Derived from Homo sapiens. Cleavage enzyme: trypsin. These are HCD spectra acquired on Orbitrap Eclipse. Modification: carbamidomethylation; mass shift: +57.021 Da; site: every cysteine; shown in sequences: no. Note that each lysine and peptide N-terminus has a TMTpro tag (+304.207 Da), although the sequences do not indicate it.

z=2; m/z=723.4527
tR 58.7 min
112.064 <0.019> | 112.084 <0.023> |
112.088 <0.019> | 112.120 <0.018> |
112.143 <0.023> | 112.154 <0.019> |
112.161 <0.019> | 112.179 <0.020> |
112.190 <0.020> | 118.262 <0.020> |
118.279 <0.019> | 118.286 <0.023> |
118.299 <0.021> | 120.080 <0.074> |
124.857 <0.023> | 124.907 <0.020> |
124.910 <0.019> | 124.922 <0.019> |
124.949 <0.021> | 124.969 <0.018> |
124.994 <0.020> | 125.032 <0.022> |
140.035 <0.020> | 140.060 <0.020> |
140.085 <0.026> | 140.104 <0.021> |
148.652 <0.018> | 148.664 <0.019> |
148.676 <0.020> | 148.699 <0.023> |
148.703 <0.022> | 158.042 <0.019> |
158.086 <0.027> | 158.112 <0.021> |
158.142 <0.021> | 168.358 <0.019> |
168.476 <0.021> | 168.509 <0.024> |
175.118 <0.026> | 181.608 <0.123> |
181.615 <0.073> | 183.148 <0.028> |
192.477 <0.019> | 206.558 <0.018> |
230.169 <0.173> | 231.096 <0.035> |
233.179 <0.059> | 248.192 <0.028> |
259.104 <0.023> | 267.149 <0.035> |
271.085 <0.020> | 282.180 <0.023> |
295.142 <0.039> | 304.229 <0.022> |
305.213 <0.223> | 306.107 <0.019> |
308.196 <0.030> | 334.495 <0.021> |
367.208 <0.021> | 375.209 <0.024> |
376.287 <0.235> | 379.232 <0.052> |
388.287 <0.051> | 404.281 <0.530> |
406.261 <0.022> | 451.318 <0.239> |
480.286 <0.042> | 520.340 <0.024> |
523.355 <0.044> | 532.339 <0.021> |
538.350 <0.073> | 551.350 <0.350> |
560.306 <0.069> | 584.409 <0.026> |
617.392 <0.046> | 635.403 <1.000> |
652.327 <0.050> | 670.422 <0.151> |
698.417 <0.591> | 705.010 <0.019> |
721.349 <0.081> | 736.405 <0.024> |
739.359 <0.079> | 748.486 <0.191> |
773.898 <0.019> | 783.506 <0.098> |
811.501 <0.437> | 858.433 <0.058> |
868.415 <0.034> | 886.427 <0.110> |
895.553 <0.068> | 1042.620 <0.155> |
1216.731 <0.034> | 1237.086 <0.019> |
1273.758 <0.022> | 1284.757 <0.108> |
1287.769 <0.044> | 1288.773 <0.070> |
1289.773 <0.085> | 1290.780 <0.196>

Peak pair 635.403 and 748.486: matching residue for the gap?
The gap equals 113.083 and corresponds to leucine or isoleucine (L/I), which has a residue mass of 113.084.

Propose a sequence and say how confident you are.
VFFLPSK (prob. 0.99)

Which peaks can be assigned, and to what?
451.32 = y1; 538.35 = y2; 635.40 = y3; 748.49 = y4; 895.55 = y5; 1042.62 = y6; 404.28 = b1; 551.35 = b2; 698.42 = b3; 811.50 = b4; 520.34 = y2-H2O; 617.39 = y3-H2O; 376.29 = a1; 523.36 = a2; 670.42 = a3; 783.51 = a4; 267.15 = int. FF-CO; 295.14 = int. FF; 120.08 = F immonium; 305.21 = whole tag

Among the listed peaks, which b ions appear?
b1, b2, b3 and b4.

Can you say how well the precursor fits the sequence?
Since the calculated m/z is 723.4542, the error works out to -2.1 ppm.